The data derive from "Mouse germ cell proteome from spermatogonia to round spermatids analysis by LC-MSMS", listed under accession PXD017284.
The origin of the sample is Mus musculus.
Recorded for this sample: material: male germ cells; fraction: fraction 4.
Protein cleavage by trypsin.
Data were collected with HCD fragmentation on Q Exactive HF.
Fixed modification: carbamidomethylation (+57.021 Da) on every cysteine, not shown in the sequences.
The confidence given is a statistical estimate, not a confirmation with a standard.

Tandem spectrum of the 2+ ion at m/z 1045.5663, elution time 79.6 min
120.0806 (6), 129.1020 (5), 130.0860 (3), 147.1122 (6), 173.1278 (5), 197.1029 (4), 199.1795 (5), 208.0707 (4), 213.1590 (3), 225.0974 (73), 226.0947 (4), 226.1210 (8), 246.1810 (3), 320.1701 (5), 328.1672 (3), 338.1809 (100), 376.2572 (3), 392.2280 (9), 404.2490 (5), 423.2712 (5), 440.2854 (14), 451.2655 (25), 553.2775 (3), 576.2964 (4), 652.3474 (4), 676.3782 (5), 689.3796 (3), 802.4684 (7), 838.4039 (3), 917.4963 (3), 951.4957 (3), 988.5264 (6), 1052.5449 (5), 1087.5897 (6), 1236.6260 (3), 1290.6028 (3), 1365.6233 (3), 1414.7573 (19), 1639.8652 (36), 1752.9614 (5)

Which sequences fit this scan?
SHILPQPMVVADLLGDSAVK
Reliability: 99%
Other candidates: none in contention

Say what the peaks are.
y1-H2O: 129.1020
y1-NH3: 130.0860
y1: 147.1122
a2: 197.1029
b2: 225.0974
y2: 246.1810
b3-H2O: 320.1701
internal-PMV: 328.1672
b3: 338.1809
y4: 404.2490
a4: 423.2712
b4: 451.2655
internal-PQPMV: 553.2775
y6: 576.2964
internal-PQPMVV: 652.3474
b6: 676.3782
y7: 689.3796
y8: 802.4684
y9: 917.4963
y10: 988.5264
y11: 1087.5897
y14: 1414.7573
y16: 1639.8652
y17: 1752.9614

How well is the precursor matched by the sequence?
Theory gives m/z 1045.5694; the error is then -2.9 ppm.

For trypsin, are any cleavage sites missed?
Missed sites: 0.

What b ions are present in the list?
b2, b3, b4 and b6.

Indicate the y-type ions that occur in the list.
y1, y2, y4, y6, y7, y8, y9, y10, y11, y14, y16 and y17.